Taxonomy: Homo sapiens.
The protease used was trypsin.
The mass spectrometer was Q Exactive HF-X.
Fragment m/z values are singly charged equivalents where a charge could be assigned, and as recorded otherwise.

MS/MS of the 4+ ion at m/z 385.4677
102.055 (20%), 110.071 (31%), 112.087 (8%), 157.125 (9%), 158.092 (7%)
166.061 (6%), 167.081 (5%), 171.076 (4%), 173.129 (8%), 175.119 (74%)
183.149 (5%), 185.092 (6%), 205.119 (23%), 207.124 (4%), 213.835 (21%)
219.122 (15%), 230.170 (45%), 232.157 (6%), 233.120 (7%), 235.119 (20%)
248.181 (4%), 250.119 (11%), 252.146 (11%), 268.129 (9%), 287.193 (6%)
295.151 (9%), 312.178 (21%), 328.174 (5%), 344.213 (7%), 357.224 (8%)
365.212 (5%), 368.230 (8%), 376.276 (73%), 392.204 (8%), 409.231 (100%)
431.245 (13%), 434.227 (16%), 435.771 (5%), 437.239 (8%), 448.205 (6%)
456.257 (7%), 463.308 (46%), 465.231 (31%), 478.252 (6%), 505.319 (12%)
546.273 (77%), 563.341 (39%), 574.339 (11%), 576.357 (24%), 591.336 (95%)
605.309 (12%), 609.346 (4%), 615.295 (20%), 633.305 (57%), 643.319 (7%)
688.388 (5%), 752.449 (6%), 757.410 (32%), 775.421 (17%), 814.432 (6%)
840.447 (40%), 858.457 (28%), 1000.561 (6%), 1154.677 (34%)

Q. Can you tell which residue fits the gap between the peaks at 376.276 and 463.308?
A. The residue matching the gap of 87.032 is serine (S), residue mass 87.032.

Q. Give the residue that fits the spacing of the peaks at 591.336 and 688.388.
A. The two peaks differ by 97.052; this matches proline (P), residue mass 97.053.

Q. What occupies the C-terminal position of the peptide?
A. The residue is lysine (K).

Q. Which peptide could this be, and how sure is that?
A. ISRPHPSTAESK[TMT6plex] - high, 99%

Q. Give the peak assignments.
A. y1 at 376.276, y2 at 463.308, y2++ at 232.157, b3 at 357.224, b5 at 591.336, b6 at 688.388, b7 at 775.421, y3-H2O at 574.339, b7-H2O at 757.410, b8-H2O at 858.457, a2 at 173.129, a5 at 563.341, internal-SRPH at 478.252, imm E at 102.055, imm H at 110.071, imm R-NH3 at 112.087, cleaved tag at 230.170

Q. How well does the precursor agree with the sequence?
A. The error is +0.1 ppm, given a calculated m/z of 385.4677.

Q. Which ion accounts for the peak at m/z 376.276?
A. The peak at m/z 376.276 is y1: the last residue (K), charge 1+.

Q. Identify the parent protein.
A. La-related protein 4 (LARP4, Q71RC2), residues 460 to 471.